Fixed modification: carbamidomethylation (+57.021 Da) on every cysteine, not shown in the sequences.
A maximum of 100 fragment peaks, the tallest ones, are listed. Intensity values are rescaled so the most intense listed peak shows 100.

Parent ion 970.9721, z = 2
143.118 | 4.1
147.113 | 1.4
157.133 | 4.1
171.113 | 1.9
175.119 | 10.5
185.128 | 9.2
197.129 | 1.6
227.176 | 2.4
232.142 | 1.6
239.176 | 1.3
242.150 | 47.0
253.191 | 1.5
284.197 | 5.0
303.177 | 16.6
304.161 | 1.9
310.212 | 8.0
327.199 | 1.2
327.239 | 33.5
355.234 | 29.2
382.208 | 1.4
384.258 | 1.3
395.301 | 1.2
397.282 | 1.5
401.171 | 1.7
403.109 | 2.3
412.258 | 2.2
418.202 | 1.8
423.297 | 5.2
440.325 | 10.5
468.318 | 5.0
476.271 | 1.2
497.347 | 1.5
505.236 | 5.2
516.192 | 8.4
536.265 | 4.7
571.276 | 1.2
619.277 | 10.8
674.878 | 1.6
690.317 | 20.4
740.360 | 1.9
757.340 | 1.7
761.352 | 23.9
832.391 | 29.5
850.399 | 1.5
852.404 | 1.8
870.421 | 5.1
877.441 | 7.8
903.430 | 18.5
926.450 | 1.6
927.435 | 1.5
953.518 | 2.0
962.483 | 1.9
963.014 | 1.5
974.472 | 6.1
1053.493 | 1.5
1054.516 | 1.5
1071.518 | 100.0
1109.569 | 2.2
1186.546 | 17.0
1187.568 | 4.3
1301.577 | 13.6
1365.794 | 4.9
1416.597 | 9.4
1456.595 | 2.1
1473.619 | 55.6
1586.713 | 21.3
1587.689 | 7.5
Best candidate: LAGLLGDDDPAAAAANSDAGR, 99%
Modifications: none
Formula: C79H129N25O32
Precursor mass error: +3.1 ppm
Explained intensity: 86%
Source protein: ATP-dependent DNA helicase RecQ (FRAAL0737, Q0RSQ0)
Protein's organism: Frankia alni
Measured neutral mass: 1939.930 Da
Order not fixed by the main ion series: L1-A2
Explained peaks: 143.12: internal GL-28, 157.13: a2, 171.11: internal GL, 175.12: y1, 185.13: b2, 227.18: internal LL, 232.14: y2, 242.15: b3, 284.20: internal GLL, 303.18: y3, 327.24: a4, 355.23: b4, 382.21: internal PAAAA, 403.11: internal GDDD, 418.20: y4, 440.33: a5, 468.32: b5, 505.24: y5, 536.27: y12(2+), 619.28: y6, 690.32: y7, 761.35: y8, 832.39: y9, 850.40: y18(2+), 852.40: b9-18, 870.42: b9, 903.43: y10, 974.47: y11, 1071.52: y12, 1186.55: y13, 1301.58: y14, 1416.60: y15, 1456.60: y16-17, 1473.62: y16, 1586.71: y17

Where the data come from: Organism of origin: Frankia alni ACN14a. Experimental condition: strain: ACN14a. Peptides were produced with trypsin as the protease. Data acquired on Q Exactive.